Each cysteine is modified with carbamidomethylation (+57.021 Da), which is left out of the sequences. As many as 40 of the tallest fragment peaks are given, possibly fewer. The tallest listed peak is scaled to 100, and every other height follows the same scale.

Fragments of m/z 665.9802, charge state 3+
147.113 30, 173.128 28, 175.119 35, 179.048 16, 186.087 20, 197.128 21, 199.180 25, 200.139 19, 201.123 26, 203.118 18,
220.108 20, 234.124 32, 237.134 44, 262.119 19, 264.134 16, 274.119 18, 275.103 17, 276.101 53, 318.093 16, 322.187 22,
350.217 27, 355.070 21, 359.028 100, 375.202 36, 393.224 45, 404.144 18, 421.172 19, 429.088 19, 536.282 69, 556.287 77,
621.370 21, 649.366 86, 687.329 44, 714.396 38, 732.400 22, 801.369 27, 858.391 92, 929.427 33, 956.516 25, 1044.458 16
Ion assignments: y1+ = 175.119, b2+ = 237.134, SDN[Deamidated] internal = 318.093, y2+ = 322.187, b3+ = 350.217, y3+ = 393.224, b5+ = 536.282, y4+ = 556.287, a6+ = 621.370, b6+ = 649.366, y5+ = 687.329, b7-H2O+ = 732.400, y6+ = 801.369, y7+ = 858.391, y8+ = 929.427, y9+ = 1044.458
Plausible peptides: {"VHLDAITSDN[Deamidated]AGNMYAFR": "secure, 98%"}
Modified residues: deamidation on N10
Calculated mass: 1994.9156 Da
Mass error: +1.6 ppm
Matched intensity: 51%
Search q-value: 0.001

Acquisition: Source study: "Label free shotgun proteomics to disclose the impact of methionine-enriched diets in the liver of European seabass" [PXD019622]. Taxonomy: Dicentrarchus labrax. The digestion used trypsin. Instrument for these spectra: Q Exactive.